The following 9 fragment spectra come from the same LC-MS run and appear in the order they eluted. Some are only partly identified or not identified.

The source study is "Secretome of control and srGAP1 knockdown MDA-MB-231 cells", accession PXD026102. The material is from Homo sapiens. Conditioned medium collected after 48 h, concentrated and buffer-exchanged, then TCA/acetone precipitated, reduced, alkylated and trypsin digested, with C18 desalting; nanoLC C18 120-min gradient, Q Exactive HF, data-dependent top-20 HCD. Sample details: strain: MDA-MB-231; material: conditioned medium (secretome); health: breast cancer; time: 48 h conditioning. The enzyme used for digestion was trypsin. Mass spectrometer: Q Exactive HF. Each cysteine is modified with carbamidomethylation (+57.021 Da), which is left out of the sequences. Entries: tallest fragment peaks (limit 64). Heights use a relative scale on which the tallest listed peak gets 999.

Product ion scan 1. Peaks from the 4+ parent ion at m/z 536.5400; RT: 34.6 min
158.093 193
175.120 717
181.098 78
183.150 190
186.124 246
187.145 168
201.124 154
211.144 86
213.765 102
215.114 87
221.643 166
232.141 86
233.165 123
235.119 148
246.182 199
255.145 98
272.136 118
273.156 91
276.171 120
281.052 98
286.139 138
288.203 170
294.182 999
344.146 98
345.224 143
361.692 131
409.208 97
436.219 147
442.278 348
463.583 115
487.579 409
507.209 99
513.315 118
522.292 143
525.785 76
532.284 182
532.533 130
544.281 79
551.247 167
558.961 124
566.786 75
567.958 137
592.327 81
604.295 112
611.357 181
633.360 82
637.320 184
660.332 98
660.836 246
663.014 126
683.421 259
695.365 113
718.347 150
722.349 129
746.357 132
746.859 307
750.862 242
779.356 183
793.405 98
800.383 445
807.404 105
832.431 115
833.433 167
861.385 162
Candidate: RGQTCYRPLRGDGLAPLGR, probability 99%
Annotated peaks: y1+ at 175.120 | y2+ at 232.141 | y3+ at 345.224 | y4+ at 442.278 | y4++ at 221.643 | y5+ at 513.315 | y7+ at 683.421 | y12++ at 611.357 | y18+++ at 663.014 | b9++ at 566.786 | b12+++ at 487.579 | b14+++ at 544.281 | b15+++ at 567.958 | y1-NH3+ at 158.093 | y2-NH3+ at 215.114 | b12-NH3++ at 722.349 | b13-NH3++ at 750.862 | b14-NH3++ at 807.404 | prec-NH3++++ at 532.284 | internal DGL at 286.139 | prec-NH3++++ isotope at 532.533

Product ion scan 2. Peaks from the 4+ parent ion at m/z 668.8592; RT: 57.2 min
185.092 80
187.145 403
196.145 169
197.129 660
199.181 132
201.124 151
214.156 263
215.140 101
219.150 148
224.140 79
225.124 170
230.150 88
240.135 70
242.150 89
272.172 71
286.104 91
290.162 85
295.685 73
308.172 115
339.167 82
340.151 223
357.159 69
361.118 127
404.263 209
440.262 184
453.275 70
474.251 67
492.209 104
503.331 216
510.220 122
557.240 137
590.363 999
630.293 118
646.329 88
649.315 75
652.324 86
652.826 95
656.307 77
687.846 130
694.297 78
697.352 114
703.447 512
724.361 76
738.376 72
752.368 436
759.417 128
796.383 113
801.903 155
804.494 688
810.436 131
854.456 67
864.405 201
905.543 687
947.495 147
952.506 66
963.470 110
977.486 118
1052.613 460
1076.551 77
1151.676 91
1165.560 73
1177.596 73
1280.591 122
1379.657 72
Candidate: QLDSTIGIHPVCAEVFTTLSVTKR, probability 90%
Annotated peaks: y3+ at 404.263 | y4+ at 503.331 | y5+ at 590.363 | y5++ at 295.685 | y6+ at 703.447 | y7+ at 804.494 | y8+ at 905.543 | y8++ at 453.275 | y9+ at 1052.613 | y10+ at 1151.676 | y15++ at 854.456 | b2+ at 242.150 | b2-H2O+ at 224.140 | b2-NH3+ at 225.124 | b3-H2O+ at 339.167 | b3-NH3+ at 340.151 | b7-H2O+ at 697.352 | b8-H2O+ at 810.436 | b9-H2O+ at 947.495 | b9-H2O++ at 474.251 | b12-H2O++ at 652.324 | b12-NH3++ at 652.826 | b13-H2O++ at 687.846 | b14-H2O++ at 752.368 | b15-H2O++ at 801.903 | b20-H2O++ at 1076.551 | a2+ at 214.156 | internal TI-CO at 187.145 | internal PV at 197.129 | internal LS at 201.124 | internal TI at 215.140 | internal TK at 230.150 | internal GIH at 308.172 | internal PVC at 357.159 | internal CAE at 361.118 | internal PVCAE at 557.240 | internal PVCAEV at 656.307

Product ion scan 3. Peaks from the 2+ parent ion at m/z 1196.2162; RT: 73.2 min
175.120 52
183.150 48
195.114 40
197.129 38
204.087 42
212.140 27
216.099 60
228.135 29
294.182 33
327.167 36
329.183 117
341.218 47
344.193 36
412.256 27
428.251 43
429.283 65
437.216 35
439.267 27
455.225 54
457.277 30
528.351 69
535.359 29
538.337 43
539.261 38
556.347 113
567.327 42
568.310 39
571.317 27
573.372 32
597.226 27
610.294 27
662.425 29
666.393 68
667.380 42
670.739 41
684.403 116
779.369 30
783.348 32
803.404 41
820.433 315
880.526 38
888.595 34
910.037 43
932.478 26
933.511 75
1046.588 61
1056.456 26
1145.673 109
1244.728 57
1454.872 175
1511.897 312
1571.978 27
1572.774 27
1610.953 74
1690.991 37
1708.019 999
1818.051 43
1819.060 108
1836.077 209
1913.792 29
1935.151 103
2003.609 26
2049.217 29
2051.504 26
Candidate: KSQLVQPVGPLVVLLPLAGGYSR, probability 99%
Annotated peaks: y1+ at 175.120 | y5+ at 539.261 | y6+ at 610.294 | y8+ at 820.433 | y9+ at 933.511 | y10+ at 1046.588 | y11+ at 1145.673 | y12+ at 1244.728 | y14+ at 1454.872 | y15+ at 1511.897 | y16+ at 1610.953 | y17+ at 1708.019 | y18+ at 1836.077 | y19+ at 1935.151 | b3+ at 344.193 | b4+ at 457.277 | b5+ at 556.347 | b6+ at 684.403 | b8+ at 880.526 | b15+ at 1571.978 | y8-NH3+ at 803.404 | y17-NH3+ at 1690.991 | y18-H2O+ at 1818.051 | y18-NH3+ at 1819.060 | y18-NH3++ at 910.037 | b3-NH3+ at 327.167 | b4-H2O+ at 439.267 | b5-H2O+ at 538.337 | b6-H2O+ at 666.393 | b6-NH3+ at 667.380 | a4+ at 429.283 | a5+ at 528.351 | internal PV at 197.129 | internal SQ at 216.099 | internal VQ at 228.135 | internal SQL at 329.183 | internal QLV at 341.218 | internal SQLV at 428.251

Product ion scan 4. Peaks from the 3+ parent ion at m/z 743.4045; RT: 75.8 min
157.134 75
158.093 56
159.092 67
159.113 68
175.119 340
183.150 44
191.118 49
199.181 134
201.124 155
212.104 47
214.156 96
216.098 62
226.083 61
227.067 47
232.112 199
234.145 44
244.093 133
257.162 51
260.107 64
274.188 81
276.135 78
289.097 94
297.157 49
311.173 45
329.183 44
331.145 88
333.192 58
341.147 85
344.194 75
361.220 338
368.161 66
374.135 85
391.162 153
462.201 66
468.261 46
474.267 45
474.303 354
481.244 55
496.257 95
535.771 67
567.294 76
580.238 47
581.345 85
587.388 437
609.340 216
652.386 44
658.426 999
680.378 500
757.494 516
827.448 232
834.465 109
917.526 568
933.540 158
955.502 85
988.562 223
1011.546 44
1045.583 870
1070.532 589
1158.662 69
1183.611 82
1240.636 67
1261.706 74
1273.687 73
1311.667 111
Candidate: KGFYLAFQDIGACVALLSVR, probability 99%
Annotated peaks: y1+ at 175.119 | y2+ at 274.188 | y3+ at 361.220 | y4+ at 474.303 | y5+ at 587.388 | y6+ at 658.426 | y7+ at 757.494 | y8+ at 917.526 | y9+ at 988.562 | y10+ at 1045.583 | y11+ at 1158.662 | y12+ at 1273.687 | b3+ at 333.192 | b4+ at 496.257 | b5+ at 609.340 | b6+ at 680.378 | b7+ at 827.448 | b8+ at 955.502 | b9+ at 1070.532 | b9++ at 535.771 | b10+ at 1183.611 | b11+ at 1240.636 | b12+ at 1311.667 | y1-NH3+ at 158.093 | y2-NH3+ at 257.162 | y3-NH3+ at 344.194 | a4+ at 468.261 | a5+ at 581.345 | a6+ at 652.386 | internal LS at 201.124 | internal QD-CO at 216.098 | internal CV-CO at 232.112 | internal QD at 244.093 | internal CV at 260.107 | internal FQ at 276.135 | internal GAC at 289.097 | internal ACV at 331.145 | internal GFY at 368.161 | internal FQD at 391.162 | internal AFQD at 462.201 | internal GFYL at 481.244

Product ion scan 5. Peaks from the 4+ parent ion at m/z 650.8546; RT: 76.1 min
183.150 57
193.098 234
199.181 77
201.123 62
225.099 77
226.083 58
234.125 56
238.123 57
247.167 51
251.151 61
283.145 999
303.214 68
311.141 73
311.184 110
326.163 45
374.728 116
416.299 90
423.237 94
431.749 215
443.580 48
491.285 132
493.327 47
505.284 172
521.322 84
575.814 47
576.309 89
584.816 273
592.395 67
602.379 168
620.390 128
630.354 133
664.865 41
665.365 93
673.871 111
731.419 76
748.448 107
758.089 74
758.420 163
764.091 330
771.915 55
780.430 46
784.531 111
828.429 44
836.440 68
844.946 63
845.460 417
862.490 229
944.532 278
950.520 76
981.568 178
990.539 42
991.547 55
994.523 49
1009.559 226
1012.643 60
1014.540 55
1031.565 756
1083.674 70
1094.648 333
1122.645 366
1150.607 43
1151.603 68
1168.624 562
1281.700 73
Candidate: YFPGRPLVQNFLHSVNEWLKR, probability 99%
Annotated peaks: y2+ at 303.214 | y3+ at 416.299 | y4+ at 602.379 | y5+ at 731.419 | y6+ at 845.460 | y6++ at 423.237 | y7+ at 944.532 | y8+ at 1031.565 | y9+ at 1168.624 | y9++ at 584.816 | y10+ at 1281.700 | y12++ at 771.915 | y16++ at 990.539 | y19+++ at 764.091 | b2+ at 311.141 | y6-NH3+ at 828.429 | y8-NH3+ at 1014.540 | y9-H2O+ at 1150.607 | y9-NH3+ at 1151.603 | y9-H2O++ at 575.814 | y9-NH3++ at 576.309 | a2+ at 283.145 | internal HS at 225.099 | internal LH at 251.151 | internal PGR at 311.184 | internal PGRPL at 521.322 | internal PGRPLV at 620.390

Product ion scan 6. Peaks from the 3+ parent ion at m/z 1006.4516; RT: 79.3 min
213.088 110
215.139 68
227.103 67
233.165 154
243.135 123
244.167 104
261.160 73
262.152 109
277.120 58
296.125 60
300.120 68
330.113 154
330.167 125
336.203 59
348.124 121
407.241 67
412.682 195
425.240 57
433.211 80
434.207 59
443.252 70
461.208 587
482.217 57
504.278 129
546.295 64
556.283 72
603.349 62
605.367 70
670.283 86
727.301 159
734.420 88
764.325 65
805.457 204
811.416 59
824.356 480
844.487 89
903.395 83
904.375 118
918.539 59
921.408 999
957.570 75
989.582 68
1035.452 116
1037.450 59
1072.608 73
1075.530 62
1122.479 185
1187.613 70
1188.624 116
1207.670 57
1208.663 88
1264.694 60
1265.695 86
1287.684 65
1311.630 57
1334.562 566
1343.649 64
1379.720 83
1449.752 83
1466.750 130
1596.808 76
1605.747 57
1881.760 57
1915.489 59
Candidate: MSEIILEFESFDLEPDSNPPGGMFCR, probability 90%
Annotated peaks: y3+ at 482.217 | y5+ at 670.283 | y6+ at 727.301 | y7+ at 824.356 | y7++ at 412.682 | y8+ at 921.408 | y9+ at 1035.452 | y10+ at 1122.479 | y12+ at 1334.562 | b3+ at 348.124 | b4+ at 461.208 | y8-NH3+ at 904.375 | b3-H2O+ at 330.113 | b5-H2O+ at 556.283 | a4+ at 433.211 | internal PD at 213.088 | internal EI-CO at 215.139 | internal EP at 227.103 | internal EI at 243.135 | internal EF at 277.120 | internal PDS at 300.120 | internal SEI at 330.167 | internal SEII at 443.252

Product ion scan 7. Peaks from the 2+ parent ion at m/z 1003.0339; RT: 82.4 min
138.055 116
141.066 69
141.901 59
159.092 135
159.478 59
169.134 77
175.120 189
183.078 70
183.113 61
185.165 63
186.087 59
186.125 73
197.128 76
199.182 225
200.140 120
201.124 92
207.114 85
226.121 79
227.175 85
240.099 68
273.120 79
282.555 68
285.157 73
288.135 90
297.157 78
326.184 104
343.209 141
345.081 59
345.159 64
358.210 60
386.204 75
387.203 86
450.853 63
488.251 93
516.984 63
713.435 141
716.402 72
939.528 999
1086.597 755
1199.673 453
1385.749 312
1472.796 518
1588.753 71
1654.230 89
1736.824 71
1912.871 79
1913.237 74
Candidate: FSANLSWLFPELSGLPAR, probability 90%
Annotated peaks: y1+ at 175.120 | y3+ at 343.209 | y7+ at 713.435 | y9+ at 939.528 | y10+ at 1086.597 | y11+ at 1199.673 | y12+ at 1385.749 | y13+ at 1472.796 | y3-NH3+ at 326.184 | b3-H2O+ at 288.135 | a2+ at 207.114 | internal LS-H2O at 183.113 | internal AN at 186.087 | internal LS at 201.124 | internal SAN at 273.120 | internal SANL at 386.204 | internal LSW at 387.203 | immonium W at 159.092

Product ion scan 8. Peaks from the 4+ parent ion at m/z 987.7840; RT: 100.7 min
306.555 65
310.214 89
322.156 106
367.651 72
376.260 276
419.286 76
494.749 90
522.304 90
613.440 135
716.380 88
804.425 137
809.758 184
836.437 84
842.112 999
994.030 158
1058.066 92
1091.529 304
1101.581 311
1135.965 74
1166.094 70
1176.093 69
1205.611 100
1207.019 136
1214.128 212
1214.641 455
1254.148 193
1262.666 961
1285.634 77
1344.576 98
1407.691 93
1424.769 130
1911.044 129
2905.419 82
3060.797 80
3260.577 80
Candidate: WGSVSNPLFLPLIPPQSQGFTAIVLTYDRVESLFR, probability 60%
Annotated peaks: y4+ at 522.304 | y10+ at 1285.634 | y17++ at 994.030 | y18++ at 1058.066 | y21++ at 1214.128 | y21+++ at 809.758 | y22++ at 1262.666 | y22+++ at 842.112 | b10+ at 1101.581 | b13+ at 1424.769 | y21-NH3++ at 1205.611 | y22-NH3++ at 1254.148

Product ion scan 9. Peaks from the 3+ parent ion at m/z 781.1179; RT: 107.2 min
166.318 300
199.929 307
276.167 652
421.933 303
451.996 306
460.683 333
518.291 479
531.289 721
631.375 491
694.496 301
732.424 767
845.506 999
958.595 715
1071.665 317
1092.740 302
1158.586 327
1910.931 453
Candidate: EKNESAIVSAIQILLTLLETR, probability 90%
Annotated peaks: y2+ at 276.167 | y4+ at 518.291 | y5+ at 631.375 | y6+ at 732.424 | y7+ at 845.506 | y8+ at 958.595 | y9+ at 1071.665